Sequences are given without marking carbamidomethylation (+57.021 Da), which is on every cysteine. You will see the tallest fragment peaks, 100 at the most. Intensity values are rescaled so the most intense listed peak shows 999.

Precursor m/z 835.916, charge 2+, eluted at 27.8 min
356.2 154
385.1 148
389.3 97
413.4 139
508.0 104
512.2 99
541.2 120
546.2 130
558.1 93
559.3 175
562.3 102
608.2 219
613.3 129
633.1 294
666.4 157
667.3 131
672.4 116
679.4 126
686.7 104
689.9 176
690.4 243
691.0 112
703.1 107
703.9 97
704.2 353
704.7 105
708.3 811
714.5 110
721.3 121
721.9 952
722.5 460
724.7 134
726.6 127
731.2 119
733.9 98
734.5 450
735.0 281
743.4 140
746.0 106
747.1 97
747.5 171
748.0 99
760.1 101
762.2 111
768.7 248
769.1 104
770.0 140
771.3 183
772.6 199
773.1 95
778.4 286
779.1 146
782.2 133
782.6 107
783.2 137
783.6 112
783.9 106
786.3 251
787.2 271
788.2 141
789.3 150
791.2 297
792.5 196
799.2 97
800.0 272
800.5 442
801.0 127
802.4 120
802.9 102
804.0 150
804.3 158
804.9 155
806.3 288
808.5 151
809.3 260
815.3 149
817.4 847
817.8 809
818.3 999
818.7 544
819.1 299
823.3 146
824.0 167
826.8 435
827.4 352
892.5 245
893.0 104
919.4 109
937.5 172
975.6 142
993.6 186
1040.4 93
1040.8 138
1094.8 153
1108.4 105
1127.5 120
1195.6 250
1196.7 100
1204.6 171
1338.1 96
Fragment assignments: 546.2 is y(5), 633.1 is y(6), 734.5 is y(7), 892.5 is y(9), 993.6 is y(10), 1195.6 is y(12), 937.5 is b(10), 559.3 is b(6)-H2O, 919.4 is b(10)-H2O, 826.8 is parent-H2O++, 1196.7 is y(12) 13C
What it could be:
#1 VSSTTTTTGTTSSNLGR [0.99]
Molecular formula: C65H115N21O30
Cleavages seen: 6 of 16
Stretches of unproven order: V1-T5, G9-T10, S13-R17

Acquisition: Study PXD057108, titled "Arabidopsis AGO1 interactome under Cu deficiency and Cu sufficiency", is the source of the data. The sample originates from Arabidopsis thaliana. The sample: strain: Col-0; material: seedlings; time: 12 days growth; extract: Strep-Tactin affinity purification of TST-AGO1 complexes. Protein digestion was performed with trypsin. Instrument used: Orbitrap Fusion. Fragmentation used: CID. Fragment masses are of low resolution, good to about 0.5 m/z.